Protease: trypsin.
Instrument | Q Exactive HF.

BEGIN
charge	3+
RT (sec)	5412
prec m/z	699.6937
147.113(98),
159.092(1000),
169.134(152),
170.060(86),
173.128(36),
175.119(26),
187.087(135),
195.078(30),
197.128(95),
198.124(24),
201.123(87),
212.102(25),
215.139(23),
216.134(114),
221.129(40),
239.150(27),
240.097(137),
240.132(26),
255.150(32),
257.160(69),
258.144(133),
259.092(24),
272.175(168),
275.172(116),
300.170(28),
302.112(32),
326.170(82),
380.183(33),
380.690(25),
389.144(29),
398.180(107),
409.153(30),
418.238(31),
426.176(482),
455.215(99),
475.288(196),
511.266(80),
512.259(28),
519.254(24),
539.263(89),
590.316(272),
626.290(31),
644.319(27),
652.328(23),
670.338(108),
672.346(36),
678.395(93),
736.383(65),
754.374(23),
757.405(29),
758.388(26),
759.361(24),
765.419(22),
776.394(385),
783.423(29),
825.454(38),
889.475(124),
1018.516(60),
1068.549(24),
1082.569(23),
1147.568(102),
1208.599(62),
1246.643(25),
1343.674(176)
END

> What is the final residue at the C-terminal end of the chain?
Residue: lysine (K).

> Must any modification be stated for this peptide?
Yes. On the peptide: cyclisation to pyroglutamate on the N-terminus.

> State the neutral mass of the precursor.
2096.059 Da, which is the difference m/z − 1.00728 multiplied by 3.

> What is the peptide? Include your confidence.
(-17.03)-QQWISKPVEELWDSLQK
Confidence in the match: 99%
Other possibilities: -

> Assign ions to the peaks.
y1 = 147.113; W immonium = 159.092; int PV-CO = 169.134; int IS-CO = 173.128; int PV = 197.128; int SK-H2O = 198.124; int IS = 201.123; a2 = 212.102; int SK = 216.134; b2 = 240.097; y2-H2O = 257.160; y2-NH3 = 258.144; int EE = 259.092; int WI-CO = 272.175; y2 = 275.172; int WI = 300.170; int WD = 302.112; int PVE = 326.170; y6-NH3++ = 380.183; int WDS = 389.144; a3 = 398.180; b3-NH3 = 409.153; b3 = 426.176; int PVEE = 455.215; y4 = 475.288; a4 = 511.266; b4 = 539.263; y5 = 590.316; b5 = 626.290; b11-H2O++ = 652.328; y11++ = 672.346; y12++ = 736.383; b6 = 754.374; y6-H2O = 758.388; y6-NH3 = 759.361; y6 = 776.394; y7 = 889.475; y8 = 1018.516; y9 = 1147.568; b10 = 1208.599; y10 = 1246.643; y11 = 1343.674

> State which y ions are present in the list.
y1, y2, y4, y5, y6, y7, y8, y9, y10, y11 and y12.

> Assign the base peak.
The signal at m/z 159.092 is annotated W immonium: the immonium ion of tryptophan.

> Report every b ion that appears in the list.
b2, b3, b4, b5, b6 and b10.